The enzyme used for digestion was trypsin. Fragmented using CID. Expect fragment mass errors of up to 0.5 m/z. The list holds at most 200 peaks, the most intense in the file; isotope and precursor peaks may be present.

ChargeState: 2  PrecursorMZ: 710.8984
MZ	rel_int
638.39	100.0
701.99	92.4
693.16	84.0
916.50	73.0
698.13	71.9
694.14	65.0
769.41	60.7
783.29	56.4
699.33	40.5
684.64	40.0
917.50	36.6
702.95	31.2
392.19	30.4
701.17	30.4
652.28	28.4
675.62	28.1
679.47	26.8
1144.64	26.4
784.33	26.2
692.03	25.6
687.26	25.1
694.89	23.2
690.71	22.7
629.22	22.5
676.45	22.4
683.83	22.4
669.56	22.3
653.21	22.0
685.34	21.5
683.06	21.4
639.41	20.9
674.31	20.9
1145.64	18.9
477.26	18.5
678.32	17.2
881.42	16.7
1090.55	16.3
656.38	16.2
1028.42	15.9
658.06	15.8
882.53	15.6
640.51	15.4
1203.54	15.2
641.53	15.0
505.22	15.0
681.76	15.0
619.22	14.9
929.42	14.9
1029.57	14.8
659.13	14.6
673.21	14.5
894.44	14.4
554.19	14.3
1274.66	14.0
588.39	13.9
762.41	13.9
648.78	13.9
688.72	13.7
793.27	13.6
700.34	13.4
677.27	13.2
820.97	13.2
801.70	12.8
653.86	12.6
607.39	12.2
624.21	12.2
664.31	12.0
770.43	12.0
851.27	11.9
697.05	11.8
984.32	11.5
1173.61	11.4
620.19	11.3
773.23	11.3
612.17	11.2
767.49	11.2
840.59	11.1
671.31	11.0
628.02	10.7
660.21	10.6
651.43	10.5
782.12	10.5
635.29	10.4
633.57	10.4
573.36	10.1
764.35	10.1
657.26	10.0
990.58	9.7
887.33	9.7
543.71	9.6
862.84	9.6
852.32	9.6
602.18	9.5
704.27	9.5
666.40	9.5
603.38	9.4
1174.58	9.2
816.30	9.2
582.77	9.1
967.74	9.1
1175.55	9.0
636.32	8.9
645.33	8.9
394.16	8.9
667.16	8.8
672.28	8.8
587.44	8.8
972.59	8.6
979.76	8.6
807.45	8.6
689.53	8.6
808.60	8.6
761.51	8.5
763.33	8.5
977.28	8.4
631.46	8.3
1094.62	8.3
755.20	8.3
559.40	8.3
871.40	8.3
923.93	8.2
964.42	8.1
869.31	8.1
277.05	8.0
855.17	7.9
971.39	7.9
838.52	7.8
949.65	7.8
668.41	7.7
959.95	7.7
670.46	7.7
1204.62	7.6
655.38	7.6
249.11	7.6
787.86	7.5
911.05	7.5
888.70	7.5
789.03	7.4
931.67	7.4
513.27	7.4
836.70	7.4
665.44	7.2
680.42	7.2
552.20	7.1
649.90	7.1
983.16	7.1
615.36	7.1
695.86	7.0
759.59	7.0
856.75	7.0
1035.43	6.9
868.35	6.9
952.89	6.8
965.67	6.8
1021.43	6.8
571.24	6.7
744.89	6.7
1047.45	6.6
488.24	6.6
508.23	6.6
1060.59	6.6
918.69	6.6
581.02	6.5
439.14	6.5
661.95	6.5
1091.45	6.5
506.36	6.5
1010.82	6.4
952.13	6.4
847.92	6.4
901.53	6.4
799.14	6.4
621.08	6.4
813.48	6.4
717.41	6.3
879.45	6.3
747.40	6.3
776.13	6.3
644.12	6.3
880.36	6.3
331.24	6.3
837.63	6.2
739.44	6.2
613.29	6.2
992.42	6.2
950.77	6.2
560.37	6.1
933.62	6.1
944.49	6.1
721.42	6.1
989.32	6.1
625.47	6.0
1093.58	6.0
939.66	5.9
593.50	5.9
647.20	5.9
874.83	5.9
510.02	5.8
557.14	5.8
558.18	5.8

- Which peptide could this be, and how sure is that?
  #1 YLDIFMPPLIAK - very strong, 99%

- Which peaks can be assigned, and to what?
  249.11 a2, 277.05 b2, 331.24 y3, 392.19 b3, 477.26 a4, 505.22 b4, 506.36 b4 iso1, 638.39 y6, 639.41 y6 iso1, 652.28 b5, 701.99 p-H2O++, 769.41 y7, 770.43 y7 iso1, 783.29 b6, 784.33 b6 iso1, 916.50 y8, 917.50 y8 iso1, 1029.57 y9, 1090.55 b9, 1091.45 b9 iso1, 1144.64 y10, 1145.64 y10 iso1, 1203.54 b10, 1204.62 b10 iso1, 1274.66 b11

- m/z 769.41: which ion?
  m/z 769.41 is y7: the last 7 residues (MPPLIAK), charge 1+.

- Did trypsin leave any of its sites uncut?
  No missed cleavages.

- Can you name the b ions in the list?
  b2, b3, b4, b5, b6, b9, b10 and b11.

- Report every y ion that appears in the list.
  y3, y6, y7, y8, y9 and y10.